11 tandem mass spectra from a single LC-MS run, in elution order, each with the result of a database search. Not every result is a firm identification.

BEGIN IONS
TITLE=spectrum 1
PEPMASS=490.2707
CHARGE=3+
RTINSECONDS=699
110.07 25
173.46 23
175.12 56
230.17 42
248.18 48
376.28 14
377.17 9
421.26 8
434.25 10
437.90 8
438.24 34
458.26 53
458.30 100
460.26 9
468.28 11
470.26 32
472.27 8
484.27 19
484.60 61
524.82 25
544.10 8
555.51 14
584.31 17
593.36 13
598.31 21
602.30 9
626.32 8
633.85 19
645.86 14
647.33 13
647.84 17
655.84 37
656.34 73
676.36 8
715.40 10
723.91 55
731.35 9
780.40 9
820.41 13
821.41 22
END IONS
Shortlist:
- [+229.1629]-K[+229.1629]EEC[+57.0215]PAVR with a sodium ion in place of a proton (+21.982 Da); the site is not settled	probable
Peak identities:
- y1, 175.12
- y5, 602.30
- y6, 731.35
- b3^2+, 434.25
- b6^2+, 598.31
- b7^2+, 647.84
- parent-H2O^3+, 484.27
- parent-NH3^3+, 484.60
- whole tag, 230.17

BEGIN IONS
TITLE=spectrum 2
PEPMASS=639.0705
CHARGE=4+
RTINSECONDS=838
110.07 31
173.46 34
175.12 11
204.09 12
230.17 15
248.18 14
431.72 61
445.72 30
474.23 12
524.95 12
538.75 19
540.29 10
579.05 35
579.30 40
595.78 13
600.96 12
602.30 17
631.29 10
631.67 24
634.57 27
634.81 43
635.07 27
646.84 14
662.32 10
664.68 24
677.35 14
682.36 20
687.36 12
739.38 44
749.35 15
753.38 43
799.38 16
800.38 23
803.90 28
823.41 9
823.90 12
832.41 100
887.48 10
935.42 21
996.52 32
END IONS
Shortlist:
- [+229.1629]-Q[-17.0265]EPWHGENAK[+229.1629]GESGQSTNR	likely
Peak identities:
- y1, 175.12
- y6, 662.32
- y7, 749.35
- y9, 935.42
- y10^2+, 646.84
- y11^2+, 682.36
- y12^2+, 739.38
- y13^2+, 803.90
- y14^2+, 832.41
- y15^3+, 600.96
- b4, 753.38
- b5^2+, 445.72
- b6^2+, 474.23
- b7^2+, 538.75
- b8^2+, 595.78
- b9^2+, 631.29
- b10^3+, 540.29
- b12^3+, 602.30
- y14-H2O^2+, 823.41
- y14-NH3^2+, 823.90
- parent-H2O^4+, 634.57
- parent-NH3^4+, 634.81
- imm. H, 110.07
- whole tag, 230.17
- parent-NH3^4+ isotope, 635.07

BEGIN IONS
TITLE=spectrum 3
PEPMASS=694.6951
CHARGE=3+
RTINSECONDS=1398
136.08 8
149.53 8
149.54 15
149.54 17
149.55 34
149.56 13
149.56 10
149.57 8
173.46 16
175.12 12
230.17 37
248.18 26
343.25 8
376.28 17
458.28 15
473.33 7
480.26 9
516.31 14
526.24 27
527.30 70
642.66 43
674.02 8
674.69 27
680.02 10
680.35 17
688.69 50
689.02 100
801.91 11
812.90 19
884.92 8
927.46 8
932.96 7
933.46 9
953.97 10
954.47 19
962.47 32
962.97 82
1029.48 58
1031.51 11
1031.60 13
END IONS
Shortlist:
- [+229.1629]-IDK[+229.1629]TDYMVGSYGPR, carrying a sodium ion in place of a proton (+21.982 Da) at an undetermined site	unlikely
Peak identities:
- y1, 175.12
- y9, 1029.48
- y12^2+, 812.90
- b1, 343.25
- b2, 458.28
- b5^2+, 527.30
- parent-H2O^3+, 688.69
- parent-NH3^3+, 689.02
- imm. Y, 136.08
- whole tag, 230.17

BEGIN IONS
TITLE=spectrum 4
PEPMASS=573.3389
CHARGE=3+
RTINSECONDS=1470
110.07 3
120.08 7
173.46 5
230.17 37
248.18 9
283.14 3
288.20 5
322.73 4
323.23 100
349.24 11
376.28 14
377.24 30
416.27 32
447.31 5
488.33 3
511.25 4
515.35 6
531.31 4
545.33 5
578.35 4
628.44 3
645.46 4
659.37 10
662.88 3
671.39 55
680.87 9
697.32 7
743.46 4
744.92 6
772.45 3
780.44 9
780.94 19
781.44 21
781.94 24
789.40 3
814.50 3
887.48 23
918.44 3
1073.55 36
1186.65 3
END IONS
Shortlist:
- [+229.1629]-FPGQLN[+0.9840]ADLRK[+229.1629]	confident
PTMs: a TMT 6/10/11-plex tag on the N-terminus, deamidation on N6 and a TMT 6/10/11-plex tag on K11
Chemical formula: C72[13C]8H130N18[15N]2O21
Share of listed intensity explained: 72%
Peak identities:
- y1, 376.28
- y3, 645.46
- y3^2+, 323.23
- y5^2+, 416.27
- y10^2+, 671.39
- b1, 377.24
- b3, 531.31
- b4, 659.37
- b5, 772.45
- b6, 887.48
- b8, 1073.55
- y2-NH3, 515.35
- y3-NH3, 628.44
- y4-NH3, 743.46
- y5-NH3, 814.50
- a1, 349.24
- internal-PGQ, 283.14
- internal-PGQLN[+0.9840], 511.25
- imm. F, 120.08
- whole tag, 230.17

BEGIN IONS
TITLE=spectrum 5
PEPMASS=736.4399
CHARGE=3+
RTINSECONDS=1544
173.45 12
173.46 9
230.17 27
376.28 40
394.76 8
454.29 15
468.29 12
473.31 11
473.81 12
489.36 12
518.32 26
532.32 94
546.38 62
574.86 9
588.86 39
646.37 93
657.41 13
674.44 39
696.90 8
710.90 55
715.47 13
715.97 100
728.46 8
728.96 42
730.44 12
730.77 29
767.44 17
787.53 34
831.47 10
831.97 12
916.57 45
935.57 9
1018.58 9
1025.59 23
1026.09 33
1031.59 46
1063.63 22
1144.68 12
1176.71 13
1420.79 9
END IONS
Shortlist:
- [+229.1629]-K[+229.1629]GGSFQLN[+0.9840]ELQGLK[+229.1629]	confident
PTMs: a TMT 6/10/11-plex tag on the N-terminus, a TMT 6/10/11-plex tag on K1, deamidation on N8 and a TMT 6/10/11-plex tag on K14
Chemical formula: C91[13C]12H170N21[15N]3O28
Share of listed intensity explained: 70%
Peak identities:
- y1, 376.28
- y2, 489.36
- y3, 546.38
- y4, 674.44
- y5, 787.53
- y6, 916.57
- y7, 1031.59
- y8, 1144.68
- b4^2+, 394.76
- b5, 935.57
- b5^2+, 468.29
- b6, 1063.63
- b6^2+, 532.32
- b7, 1176.71
- b7^2+, 588.86
- b8^2+, 646.37
- b9, 1420.79
- b9^2+, 710.90
- b10^2+, 767.44
- b11^2+, 831.47
- y4-NH3, 657.41
- parent-H2O^3+, 730.44
- parent-NH3^3+, 730.77
- whole tag, 230.17
- b11^2+ isotope, 831.97

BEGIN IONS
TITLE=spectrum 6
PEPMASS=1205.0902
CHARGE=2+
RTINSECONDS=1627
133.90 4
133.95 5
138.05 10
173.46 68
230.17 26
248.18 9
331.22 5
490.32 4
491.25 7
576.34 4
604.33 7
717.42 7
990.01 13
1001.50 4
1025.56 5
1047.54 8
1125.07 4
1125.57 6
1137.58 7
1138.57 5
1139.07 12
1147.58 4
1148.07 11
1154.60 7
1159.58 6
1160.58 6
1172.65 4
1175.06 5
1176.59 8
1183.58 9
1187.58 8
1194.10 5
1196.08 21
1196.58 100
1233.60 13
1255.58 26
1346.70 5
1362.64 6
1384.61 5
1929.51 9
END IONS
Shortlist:
- [+229.1629]-TC[+57.0215]LLNETGDEPFQYK[+229.1629]N with a sodium ion in place of a proton (+21.982 Da); the site is not settled	probable
Peak identities:
- y2, 490.32
- y6, 1025.56
- y7, 1154.60
- b1, 331.22
- b2, 491.25
- b3, 604.33
- b4, 717.42
- b9, 1255.58
- b10, 1384.61
- b15^2+, 1139.07
- y7-NH3, 1137.58
- a3, 576.34
- parent-H2O^2+, 1196.08
- parent-NH3^2+, 1196.58
- whole tag, 230.17

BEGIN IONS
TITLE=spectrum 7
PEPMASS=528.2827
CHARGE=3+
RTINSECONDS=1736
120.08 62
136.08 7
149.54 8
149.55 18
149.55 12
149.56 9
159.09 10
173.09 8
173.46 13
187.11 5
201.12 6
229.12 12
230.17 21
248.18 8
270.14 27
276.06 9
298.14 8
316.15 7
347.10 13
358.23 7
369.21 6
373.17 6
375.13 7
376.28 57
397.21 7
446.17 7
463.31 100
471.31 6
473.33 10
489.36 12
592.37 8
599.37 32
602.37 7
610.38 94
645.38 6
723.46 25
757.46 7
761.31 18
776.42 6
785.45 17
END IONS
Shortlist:
- LDSVAC[+57.0215]DVLFSK[+229.1629]	confident
PTMs: carbamidomethylation on C6 and a TMT 6/10/11-plex tag on K12
Chemical formula: C67[13C]4H116N15[15N]O22S
Share of listed intensity explained: 67%
Peak identities:
- y1, 376.28
- y2, 463.31
- y3, 610.38
- y4, 723.46
- b2, 229.12
- b3, 316.15
- b7, 761.31
- y3-H2O, 592.37
- b3-H2O, 298.14
- b4-H2O, 397.21
- a2, 201.12
- internal-SV, 187.11
- internal-C[+57.0215]D, 276.06
- internal-AC[+57.0215]D, 347.10
- internal-DSVA, 373.17
- internal-C[+57.0215]DV, 375.13
- internal-VAC[+57.0215]D, 446.17
- imm. F, 120.08
- whole tag, 230.17

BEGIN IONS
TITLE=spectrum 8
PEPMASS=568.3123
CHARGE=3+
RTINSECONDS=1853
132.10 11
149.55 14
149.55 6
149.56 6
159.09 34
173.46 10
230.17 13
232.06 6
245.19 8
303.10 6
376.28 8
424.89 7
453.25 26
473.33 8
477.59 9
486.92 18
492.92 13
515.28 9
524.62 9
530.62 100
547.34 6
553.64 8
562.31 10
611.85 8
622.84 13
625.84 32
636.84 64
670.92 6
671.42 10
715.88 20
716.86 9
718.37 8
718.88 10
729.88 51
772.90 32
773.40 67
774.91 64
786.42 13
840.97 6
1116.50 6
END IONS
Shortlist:
- [+229.1629]-K[+229.1629]TC[+57.0215]SVSEWII with a sodium ion in place of a proton (+21.982 Da) (unlocalised)	possible
Peak identities:
- y1, 132.10
- y2, 245.19
- y9, 1116.50
- b7^2+, 636.84
- b8^2+, 729.88
- b9^2+, 786.42
- parent-H2O^3+, 562.31
- imm. W, 159.09
- whole tag, 230.17

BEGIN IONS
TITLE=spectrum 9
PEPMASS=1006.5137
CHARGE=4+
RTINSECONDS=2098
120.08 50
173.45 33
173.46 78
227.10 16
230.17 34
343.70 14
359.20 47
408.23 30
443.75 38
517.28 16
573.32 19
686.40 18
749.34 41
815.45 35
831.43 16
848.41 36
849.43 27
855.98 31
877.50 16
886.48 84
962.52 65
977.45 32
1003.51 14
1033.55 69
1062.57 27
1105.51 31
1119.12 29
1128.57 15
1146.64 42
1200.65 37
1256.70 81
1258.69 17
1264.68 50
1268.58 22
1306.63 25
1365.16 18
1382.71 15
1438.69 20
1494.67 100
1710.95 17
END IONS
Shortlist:
- [+229.1629]-AANSLEAFIFETQDK[+229.1629]LYQPEYQEVSTEEQR as its M+1 isotope	confident
PTMs: a TMT 6/10/11-plex tag on the N-terminus and a TMT 6/10/11-plex tag on K15
Chemical formula: C173[13C]8H275N41[15N]2O60
Share of listed intensity explained: 61%
Peak identities:
- y6, 749.34
- y7, 848.41
- y8, 977.45
- y9, 1105.51
- y10, 1268.58
- y12, 1494.67
- y16^2+, 1128.57
- y20^2+, 1365.16
- y21^2+, 1438.69
- b4, 573.32
- b5, 686.40
- b6, 815.45
- b7, 886.48
- b8, 1033.55
- b9, 1146.64
- b15^2+, 1062.57
- b16^2+, 1119.12
- b17^2+, 1200.65
- b18^2+, 1264.68
- internal-PE, 227.10
- internal-FIF, 408.23
- imm. F, 120.08
- whole tag, 230.17

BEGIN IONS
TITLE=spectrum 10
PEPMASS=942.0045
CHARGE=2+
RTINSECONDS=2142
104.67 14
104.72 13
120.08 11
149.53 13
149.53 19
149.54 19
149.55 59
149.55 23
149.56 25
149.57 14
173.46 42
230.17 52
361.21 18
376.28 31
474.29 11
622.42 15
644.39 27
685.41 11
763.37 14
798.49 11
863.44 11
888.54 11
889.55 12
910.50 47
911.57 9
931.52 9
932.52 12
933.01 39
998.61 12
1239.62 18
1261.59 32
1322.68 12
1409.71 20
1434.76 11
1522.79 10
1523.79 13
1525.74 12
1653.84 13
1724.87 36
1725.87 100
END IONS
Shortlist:
- [+229.1629]-MLSSFLSEDVFK[+229.1629] and a sodium ion in place of a proton (+21.982 Da), position not fixed by the fragments	possible
Peak identities:
- y1, 376.28
- y3, 622.42
- y9, 1322.68
- y10, 1409.71
- y11, 1522.79
- b1, 361.21
- b2, 474.29
- b9, 1261.59
- imm. F, 120.08
- whole tag, 230.17
- y11 isotope, 1523.79

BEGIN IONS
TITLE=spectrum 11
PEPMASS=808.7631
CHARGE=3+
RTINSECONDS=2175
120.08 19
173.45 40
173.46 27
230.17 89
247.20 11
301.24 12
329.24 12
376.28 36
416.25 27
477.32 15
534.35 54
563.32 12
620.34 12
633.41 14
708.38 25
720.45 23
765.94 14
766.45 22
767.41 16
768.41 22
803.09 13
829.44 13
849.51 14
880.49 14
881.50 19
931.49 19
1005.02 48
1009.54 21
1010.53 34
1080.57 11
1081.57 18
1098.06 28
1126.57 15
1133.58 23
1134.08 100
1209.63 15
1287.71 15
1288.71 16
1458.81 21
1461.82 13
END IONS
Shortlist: no reliable match

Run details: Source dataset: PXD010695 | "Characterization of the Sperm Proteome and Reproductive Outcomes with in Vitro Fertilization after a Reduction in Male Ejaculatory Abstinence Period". The origin of the sample is Homo sapiens. Sample details: material: sperm from semen; clinical group: normal. Digestion enzyme: trypsin. Instrument: Orbitrap Fusion; fragmentation: HCD.